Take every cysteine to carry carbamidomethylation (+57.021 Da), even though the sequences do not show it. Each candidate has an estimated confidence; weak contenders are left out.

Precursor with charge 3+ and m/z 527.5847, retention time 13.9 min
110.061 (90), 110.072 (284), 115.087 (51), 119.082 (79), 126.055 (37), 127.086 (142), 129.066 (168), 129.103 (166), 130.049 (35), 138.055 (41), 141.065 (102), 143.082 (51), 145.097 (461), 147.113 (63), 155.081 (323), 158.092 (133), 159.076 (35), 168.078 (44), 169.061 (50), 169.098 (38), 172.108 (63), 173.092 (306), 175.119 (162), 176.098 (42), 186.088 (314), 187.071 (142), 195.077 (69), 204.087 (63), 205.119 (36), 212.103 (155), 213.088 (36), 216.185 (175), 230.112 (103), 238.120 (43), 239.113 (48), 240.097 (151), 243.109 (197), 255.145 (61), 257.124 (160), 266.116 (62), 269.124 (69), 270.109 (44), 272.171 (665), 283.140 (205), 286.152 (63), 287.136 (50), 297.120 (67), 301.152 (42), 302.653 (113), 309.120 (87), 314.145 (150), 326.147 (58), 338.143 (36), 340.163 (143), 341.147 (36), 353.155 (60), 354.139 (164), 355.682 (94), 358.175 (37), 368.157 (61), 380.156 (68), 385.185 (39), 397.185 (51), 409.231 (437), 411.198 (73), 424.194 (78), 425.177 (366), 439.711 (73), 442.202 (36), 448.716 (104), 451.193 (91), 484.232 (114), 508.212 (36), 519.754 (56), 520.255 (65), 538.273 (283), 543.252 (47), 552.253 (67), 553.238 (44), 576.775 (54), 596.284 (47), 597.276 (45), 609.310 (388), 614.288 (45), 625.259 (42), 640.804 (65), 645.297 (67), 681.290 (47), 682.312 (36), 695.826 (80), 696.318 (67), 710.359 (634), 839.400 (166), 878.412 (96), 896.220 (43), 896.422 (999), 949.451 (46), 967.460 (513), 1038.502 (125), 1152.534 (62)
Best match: ATQGANAAGETAEHPR, confident
Modified residues: none; Molecular formula: C63H101N23O25; Monoisotopic mass: 1579.7339 Da; Mass error: -1.0 ppm; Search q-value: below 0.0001; Precursor neutral mass: 1579.732 Da; Order taken from the database: A1-T2
Peak assignments:
y1 175.12
y2 272.17
y3 409.23
y3^2 205.12
y4 538.27
y5 609.31
y6 710.36
y6^2 355.68
y7 839.40
y8 896.42
y8^2 448.72
y9 967.46
y9^2 484.23
y10 1038.50
y10^2 519.75
y11 1152.53
y11^2 576.78
y13^2 640.80
b2 173.09
b3 301.15
b4 358.18
b6 543.25
b7 614.29
y1-17 158.09
y2-17 255.15
y8-18 878.41
y8-18^2 439.71
y9-18 949.45
y14-18^2 695.83
y14-17^2 696.32
b2-18 155.08
b3-18 283.14
b4-18 340.16
b4-17 341.15
b5-18 411.20
b7-18 596.28
a2 145.10
internal AA-28 115.09
internal GA 129.07
internal AA 143.08
internal GE-28 159.08
internal GE-18 169.06
internal QG 186.09
internal GE 187.07
internal TQ-18 212.10
internal TQ 230.11
internal GAN 243.11
internal QGA 257.12
internal TQG-18 269.12
internal TQG 287.14
internal GANA 314.15
imm H 110.07
y10^2 iso1 520.26

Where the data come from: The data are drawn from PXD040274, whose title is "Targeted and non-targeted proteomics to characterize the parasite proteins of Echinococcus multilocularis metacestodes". Taxonomy: Echinococcus multilocularis. Sample conditions: material: metacestode vesicle tissue; method: nanoLC C18, Q Exactive, data-dependent label-free. Proteolysis was carried out with trypsin. The fragmentation method was HCD.